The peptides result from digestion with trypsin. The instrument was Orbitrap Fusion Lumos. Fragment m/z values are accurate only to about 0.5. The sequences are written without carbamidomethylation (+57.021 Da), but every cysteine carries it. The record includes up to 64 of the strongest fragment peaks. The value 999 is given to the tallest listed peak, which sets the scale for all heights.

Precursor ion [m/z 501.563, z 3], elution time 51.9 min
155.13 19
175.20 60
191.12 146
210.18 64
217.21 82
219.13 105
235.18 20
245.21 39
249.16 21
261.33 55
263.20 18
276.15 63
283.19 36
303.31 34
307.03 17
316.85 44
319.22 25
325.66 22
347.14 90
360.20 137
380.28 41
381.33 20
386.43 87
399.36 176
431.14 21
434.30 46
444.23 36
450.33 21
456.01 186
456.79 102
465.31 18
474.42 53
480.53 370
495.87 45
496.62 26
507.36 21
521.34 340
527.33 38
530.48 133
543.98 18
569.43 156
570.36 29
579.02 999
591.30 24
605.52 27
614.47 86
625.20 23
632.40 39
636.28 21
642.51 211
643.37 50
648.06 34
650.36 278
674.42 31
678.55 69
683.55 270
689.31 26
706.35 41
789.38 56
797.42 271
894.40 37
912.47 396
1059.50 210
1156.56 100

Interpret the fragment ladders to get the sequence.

The uncharged mass of the precursor at m/z 501.563 (3+) is 1501.667 Da.

Here is the y series, read from the C-terminus and starting from water plus a proton (19.018):
y1 175.20: +156.18 = R
y2 303.31: +128.11 = K/Q
y3 434.30: +130.99 = M
y4 521.34: +87.04 = S
y5 650.36: +129.02 = E
y6 797.42: +147.06 = F
y7 912.47: +115.05 = D
y8 1059.50: +147.03 = F
y9 1156.56: +97.06 = P
Gap between the last y ion and the whole peptide (MH+): 346.11 = a gap consistent with C(+57.02) + W

In the b series, reading runs from the N-terminus and begins at a proton (1.007):
b2 219.13: +218.12 = a gap consistent with A + F, or A + M(+15.99), or M + S
b3 276.15: +57.02 = G
b4 347.14: +70.99 = A
b5 444.23: +97.09 = P
b6 591.30: +147.07 = F
b7 706.35: +115.05 = D

So far the sequence reads <gap 218.12>GAPFDFESM(K/Q)R, with masses in place of the unread parts.

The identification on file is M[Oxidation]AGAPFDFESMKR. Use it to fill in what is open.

218.12 = M[Oxidation]A (calculated 218.073)
Total: 1501.669 Da calculated, 1501.667 Da from the precursor.

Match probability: 99%
Peak identities:
- y1, 175.20
- a2, 191.12
- b2, 219.13
- y4(2+), 261.33
- b3, 276.15
- y2, 303.31
- a4, 319.22
- y5(2+), 325.66
- b4, 347.14
- y9(3+), 386.43
- y6(2+), 399.36
- y3, 434.30
- b5, 444.23
- y4, 521.34
- y8(2+), 530.48
- y9(2+), 579.02
- b6, 591.30
- y10(2+), 614.47
- y5-H2O, 632.40
- y5, 650.36
- y12(2+), 678.55
- b7, 706.35
- y6, 797.42
- y7-H2O, 894.40
- y7, 912.47
- y8, 1059.50
- y9, 1156.56